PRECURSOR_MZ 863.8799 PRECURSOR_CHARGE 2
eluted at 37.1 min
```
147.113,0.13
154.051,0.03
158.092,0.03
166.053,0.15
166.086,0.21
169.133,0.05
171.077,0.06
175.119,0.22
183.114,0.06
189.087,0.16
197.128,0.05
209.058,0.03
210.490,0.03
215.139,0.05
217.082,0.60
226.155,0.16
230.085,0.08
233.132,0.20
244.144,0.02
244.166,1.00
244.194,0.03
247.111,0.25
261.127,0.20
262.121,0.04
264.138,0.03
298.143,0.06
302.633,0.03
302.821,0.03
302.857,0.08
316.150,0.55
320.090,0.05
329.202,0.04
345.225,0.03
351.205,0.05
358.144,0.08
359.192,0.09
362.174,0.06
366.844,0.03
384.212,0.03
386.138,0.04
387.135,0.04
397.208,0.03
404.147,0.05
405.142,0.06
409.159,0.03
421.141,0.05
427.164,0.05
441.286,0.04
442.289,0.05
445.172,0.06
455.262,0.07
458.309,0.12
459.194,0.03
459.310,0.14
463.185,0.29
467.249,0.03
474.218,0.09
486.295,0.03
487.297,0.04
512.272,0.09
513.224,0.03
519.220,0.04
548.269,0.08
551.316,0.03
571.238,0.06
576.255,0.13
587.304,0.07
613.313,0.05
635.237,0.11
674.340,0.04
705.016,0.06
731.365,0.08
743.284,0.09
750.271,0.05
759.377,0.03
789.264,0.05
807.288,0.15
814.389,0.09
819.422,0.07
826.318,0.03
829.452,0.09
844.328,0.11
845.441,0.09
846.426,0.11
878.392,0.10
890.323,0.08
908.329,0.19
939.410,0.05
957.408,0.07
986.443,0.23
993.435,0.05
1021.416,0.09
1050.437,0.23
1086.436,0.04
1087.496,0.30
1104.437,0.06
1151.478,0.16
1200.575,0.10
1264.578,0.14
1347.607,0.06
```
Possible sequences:
  SEVM[+15.9949]LTGDM[+15.9949]GSLDDPK, probability 0.99
PTMs: oxidation on M4 and oxidation on M9; Intensity explained: 51%; Bond coverage: 13 of 15; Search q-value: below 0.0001; Protein match: Fibronectin type III domain-containing protein 3B (FNDC3B, Q53EP0); Neutral mass: 1725.745 Da
Ions assigned: 147.113 [y1], 244.166 [y2], 359.192 [y3], 474.218 [y4], 587.304 [y5], 674.340 [y6], 731.365 [y7], 878.392 [y8], 1050.437 [y10], 1151.478 [y11], 576.255 [y11 2+], 1264.578 [y12], 217.082 [b2], 316.150 [b3], 463.185 [b4], 226.155 [y2-H2O], 814.389 [y8-CH4SO], 986.443 [y10-CH4SO], 1087.496 [y11-CH4SO], 1200.575 [y12-CH4SO], 1347.607 [y13-CH4SO], 298.143 [b3-H2O], 445.172 [b4-H2O], 512.272 [b5-CH4SO], 189.087 [a2], 320.090 [int. GDM[+15.9949]], 362.174 [int. M[+15.9949]LT], 421.141 [int. TGDM[+15.9949]]

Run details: Sample origin: Homo sapiens. Conditions of this sample: strain: A549; material: cells; extract: streptavidin pull-down of biotinylated proteins. Digest: trypsin. Run on Q Exactive HF, fragmented with HCD.